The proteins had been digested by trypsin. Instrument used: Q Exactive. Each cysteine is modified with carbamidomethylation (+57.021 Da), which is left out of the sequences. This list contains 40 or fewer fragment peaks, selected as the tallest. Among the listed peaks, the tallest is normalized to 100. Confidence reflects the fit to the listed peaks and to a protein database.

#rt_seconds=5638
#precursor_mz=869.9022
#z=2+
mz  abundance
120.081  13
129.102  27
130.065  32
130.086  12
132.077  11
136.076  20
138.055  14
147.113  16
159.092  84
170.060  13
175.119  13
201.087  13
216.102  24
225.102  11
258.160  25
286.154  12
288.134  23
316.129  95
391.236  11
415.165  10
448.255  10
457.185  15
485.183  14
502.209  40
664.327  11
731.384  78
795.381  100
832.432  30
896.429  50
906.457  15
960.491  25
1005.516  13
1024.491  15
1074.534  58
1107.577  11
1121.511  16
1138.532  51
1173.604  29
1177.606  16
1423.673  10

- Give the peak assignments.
  * 175.119 = y1
* 795.381 = y6
* 896.429 = y7
* 1024.491 = y8
* 1138.532 = y9
* 1423.673 = y11
* 316.129 = b2
* 502.209 = b3
* 731.384 = y6-64
* 832.432 = y7-64
* 960.491 = y8-64
* 1074.534 = y9-64
* 1121.511 = y9-17
* 1173.604 = y10-64
* 288.134 = a2
* 258.160 = internal-WV-28
* 286.154 = internal-WV
* 136.076 = imm. Y
* 159.092 = imm. W

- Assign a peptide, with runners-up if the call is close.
  WEWVNQTPYVM[+15.9949]NR
Estimated confidence: confident
Alternatives: none